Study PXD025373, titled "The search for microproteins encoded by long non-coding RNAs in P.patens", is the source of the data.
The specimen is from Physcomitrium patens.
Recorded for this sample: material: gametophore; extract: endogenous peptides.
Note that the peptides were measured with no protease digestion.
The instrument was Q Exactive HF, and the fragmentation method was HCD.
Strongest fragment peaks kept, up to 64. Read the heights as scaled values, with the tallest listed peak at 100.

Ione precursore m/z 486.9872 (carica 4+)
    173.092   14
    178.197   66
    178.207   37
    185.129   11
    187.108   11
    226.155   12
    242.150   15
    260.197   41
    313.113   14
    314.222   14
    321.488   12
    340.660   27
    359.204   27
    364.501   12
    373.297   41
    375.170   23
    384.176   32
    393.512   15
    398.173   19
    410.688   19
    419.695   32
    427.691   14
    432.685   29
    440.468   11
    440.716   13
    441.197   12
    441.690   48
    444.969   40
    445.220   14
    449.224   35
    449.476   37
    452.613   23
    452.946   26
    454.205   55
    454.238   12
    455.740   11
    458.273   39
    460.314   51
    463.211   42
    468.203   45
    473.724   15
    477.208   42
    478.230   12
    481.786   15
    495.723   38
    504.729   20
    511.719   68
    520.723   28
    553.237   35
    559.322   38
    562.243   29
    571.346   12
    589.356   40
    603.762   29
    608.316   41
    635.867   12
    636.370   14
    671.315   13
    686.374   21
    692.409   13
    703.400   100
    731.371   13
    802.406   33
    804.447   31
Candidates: {"DPRHSSDSASTTNESILK": "secure"}
PTMs: none
Formula: C78H129N25O33
Calculated mass: 1943.9185 Da
Error: +0.6 ppm
Bond coverage: 10 of 17
Order not fixed by the main ion series: D1-S6, S15-I16, L17-K18
Labelled peaks: 703.400 (y6) | 511.719 (b10-H2O++) | 460.314 (y4) | 441.690 (b8++) | 468.203 (b9-H2O++) | 477.208 (b9++) | 260.197 (y2) | 589.356 (y5) | 804.447 (y7) | 432.685 (b8-H2O++) | 562.243 (b11-H2O++) | 520.723 (b10++) | 340.660 (b6++) | 686.374 (y6-NH3) | 398.173 (b7++) | 571.346 (y5-H2O)